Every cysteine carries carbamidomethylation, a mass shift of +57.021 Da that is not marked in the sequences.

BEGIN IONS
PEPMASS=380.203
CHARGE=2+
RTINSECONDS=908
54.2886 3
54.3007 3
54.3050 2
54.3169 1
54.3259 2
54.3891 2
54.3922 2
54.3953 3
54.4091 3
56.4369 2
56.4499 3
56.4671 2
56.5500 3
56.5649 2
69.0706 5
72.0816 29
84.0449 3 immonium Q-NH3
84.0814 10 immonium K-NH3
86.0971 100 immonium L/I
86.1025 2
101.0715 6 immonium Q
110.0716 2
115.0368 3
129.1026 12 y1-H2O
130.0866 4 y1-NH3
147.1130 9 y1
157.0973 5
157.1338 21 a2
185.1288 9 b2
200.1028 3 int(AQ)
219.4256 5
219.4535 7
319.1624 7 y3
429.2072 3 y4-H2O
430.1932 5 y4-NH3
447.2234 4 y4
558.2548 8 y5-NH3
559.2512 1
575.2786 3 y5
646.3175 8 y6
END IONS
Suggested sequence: IAQQGDK
Match confidence: 0.99
Competing matches: n/a
Modified residues: none
Elemental formula: C31H54N10O12
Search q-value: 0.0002
Residues the ladder does not order: G5-D6

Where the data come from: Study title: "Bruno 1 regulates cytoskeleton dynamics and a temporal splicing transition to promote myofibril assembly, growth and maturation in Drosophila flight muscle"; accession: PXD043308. Sampled organism(s): Drosophila melanogaster. The proteins had been digested by trypsin. Mass spectrometer: Q Exactive HF. Fragmentation method: HCD.